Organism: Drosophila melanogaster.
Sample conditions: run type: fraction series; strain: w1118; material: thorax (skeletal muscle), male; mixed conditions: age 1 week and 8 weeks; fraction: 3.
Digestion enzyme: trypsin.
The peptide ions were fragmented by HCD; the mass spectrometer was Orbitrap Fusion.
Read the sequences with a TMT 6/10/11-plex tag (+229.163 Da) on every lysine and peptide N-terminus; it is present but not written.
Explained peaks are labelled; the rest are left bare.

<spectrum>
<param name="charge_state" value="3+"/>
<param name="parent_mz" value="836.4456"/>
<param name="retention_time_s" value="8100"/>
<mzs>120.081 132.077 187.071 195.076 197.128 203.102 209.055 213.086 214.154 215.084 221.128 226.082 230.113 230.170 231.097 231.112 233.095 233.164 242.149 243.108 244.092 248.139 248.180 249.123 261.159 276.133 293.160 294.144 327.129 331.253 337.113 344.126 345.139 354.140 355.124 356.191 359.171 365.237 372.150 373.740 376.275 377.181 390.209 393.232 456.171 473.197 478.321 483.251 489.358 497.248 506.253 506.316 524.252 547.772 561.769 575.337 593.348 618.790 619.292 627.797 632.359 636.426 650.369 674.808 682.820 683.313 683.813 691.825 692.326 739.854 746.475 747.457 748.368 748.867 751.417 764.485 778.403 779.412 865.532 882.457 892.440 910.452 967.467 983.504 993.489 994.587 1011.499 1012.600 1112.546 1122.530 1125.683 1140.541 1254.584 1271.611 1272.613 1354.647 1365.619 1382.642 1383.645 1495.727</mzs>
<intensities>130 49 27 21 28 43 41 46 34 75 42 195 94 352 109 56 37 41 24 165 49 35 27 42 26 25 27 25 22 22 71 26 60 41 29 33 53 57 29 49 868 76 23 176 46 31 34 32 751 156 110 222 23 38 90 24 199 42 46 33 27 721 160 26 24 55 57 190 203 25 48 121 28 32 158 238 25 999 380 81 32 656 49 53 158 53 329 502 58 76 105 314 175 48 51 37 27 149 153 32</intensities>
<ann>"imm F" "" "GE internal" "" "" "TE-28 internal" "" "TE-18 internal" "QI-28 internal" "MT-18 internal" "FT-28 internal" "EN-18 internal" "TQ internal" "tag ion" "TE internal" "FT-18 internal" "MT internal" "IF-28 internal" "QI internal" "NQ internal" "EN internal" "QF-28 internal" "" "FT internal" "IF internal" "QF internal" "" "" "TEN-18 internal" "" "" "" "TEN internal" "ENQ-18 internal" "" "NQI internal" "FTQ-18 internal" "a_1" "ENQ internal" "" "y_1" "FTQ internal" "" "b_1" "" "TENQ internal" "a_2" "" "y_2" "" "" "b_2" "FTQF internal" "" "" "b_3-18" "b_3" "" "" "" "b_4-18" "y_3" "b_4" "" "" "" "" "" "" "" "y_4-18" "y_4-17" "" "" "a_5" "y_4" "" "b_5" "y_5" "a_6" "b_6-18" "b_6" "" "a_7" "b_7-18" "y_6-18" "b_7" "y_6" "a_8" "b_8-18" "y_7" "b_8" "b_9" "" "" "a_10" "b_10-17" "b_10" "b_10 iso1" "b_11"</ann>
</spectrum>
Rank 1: YLSGEMTENQIFTQFLK
Reliability: almost certain, 99%
Close rivals: none
Modified residues: only the fixed ones; Precursor mass error: -1.3 ppm; Matched intensity: 85%; Bonds covered: 16 of 16; From protein: MIP06012p (CG10135, Q9VG26); Residues: 152-168; Protein's organism: Drosophila melanogaster; Order not fixed by the main ion series: none